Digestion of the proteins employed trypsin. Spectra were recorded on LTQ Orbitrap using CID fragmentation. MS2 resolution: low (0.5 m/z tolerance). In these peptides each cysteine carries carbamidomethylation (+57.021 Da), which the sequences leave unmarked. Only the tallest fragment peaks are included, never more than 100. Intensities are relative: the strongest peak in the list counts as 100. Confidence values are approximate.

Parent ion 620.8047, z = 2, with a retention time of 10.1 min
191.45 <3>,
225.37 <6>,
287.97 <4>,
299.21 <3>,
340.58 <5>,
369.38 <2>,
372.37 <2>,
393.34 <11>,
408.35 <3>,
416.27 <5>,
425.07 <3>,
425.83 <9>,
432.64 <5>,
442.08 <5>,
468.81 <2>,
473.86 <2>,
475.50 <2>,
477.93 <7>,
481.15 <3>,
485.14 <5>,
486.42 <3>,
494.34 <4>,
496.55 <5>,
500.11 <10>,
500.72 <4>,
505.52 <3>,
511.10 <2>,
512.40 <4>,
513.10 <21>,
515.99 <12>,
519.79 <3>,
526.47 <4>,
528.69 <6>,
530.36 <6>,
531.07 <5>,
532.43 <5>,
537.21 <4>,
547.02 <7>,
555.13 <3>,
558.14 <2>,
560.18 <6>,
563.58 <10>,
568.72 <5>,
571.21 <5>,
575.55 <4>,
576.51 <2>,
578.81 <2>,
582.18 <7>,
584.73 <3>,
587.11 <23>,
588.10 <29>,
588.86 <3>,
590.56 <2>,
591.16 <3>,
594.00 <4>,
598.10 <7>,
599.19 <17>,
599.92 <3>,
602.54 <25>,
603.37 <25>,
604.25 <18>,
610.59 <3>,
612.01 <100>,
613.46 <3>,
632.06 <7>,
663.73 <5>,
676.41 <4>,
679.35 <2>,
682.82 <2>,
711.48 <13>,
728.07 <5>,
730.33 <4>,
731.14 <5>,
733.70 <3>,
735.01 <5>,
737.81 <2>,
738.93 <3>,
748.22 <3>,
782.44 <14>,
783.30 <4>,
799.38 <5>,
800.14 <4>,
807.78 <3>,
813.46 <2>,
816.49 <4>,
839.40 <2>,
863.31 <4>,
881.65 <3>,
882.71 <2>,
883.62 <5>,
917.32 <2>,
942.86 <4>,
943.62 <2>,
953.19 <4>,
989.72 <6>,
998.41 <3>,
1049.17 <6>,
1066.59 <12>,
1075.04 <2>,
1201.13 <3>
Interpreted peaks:
- y6, 711.48
- y7 +A, 782.44
- y8 +T, 883.62
- y9++ +D, 500.11
- b6, 530.36
- b9 +TNA, 816.49
- b11 +HL, 1066.59
- y3-NH3, 408.35
- b6-NH3, 513.10
- b9-NH3, 799.38
- p-H2O++, 612.01
- y7 13C, 783.30
Possible peptides:
1. NGADTATNAHLR (99%)
Mods: none
Monoisotopic mass: 1239.5956 Da
Explained intensity: 29%
Bonds covered: 6 of 11
Precursor neutral mass: 1239.595 Da